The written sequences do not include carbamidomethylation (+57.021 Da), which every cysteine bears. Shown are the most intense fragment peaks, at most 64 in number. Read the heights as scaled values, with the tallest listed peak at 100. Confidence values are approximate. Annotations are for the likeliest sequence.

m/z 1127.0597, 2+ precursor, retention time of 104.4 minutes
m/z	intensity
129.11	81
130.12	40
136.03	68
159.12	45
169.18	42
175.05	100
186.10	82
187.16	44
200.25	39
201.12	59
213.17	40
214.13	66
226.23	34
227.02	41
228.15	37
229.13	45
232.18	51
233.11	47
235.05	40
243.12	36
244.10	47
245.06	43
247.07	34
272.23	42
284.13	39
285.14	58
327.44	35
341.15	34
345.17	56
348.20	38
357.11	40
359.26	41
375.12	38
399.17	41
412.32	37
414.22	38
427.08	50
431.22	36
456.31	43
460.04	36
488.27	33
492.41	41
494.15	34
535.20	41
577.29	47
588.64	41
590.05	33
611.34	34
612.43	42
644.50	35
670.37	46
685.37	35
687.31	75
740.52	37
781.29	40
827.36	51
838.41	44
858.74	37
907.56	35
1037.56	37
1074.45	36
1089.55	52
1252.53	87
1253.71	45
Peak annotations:
- y1, 175.05
- y2, 232.18
- y6, 612.43
- y7, 740.52
- y8, 827.36
- y10, 1089.55
- y11, 1252.53
- b2, 214.13
- b4, 460.04
- b6, 687.31
- a2, 186.10
- y3 or b3, 345.17
- Y immonium, 136.03
- W immonium, 159.12
- y11 isotope, 1253.71
Rank 1: NVMDKVWQYFDSQGPLIGR - secure, 99%
Mods: none
Chemical formula: C102H153N27O29S
Mass error: +0.0 ppm
Share of listed intensity explained: 31%
Source protein: Amidohydrolase 2 (MSMEI_0612, I7FDU9)
Protein positions: 31-49
Precursor neutral mass: 2252.105 Da
Order not fixed by the main ion series: N1-V2, M3-D4, K5-V6, W7-Q8, F10-D11, G14-I17

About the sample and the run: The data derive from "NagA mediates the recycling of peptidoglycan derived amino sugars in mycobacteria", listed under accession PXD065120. The sample comes from Mycolicibacterium smegmatis. Sample details: material: whole cells; medium: Middlebrook 7H9; time: mid-exponential phase (OD600 0.8); genotype: nagA deletion mutant. The proteins had been digested by trypsin. Instrument = Orbitrap Fusion. Fragments were measured at unit resolution, so match them within 0.5 m/z.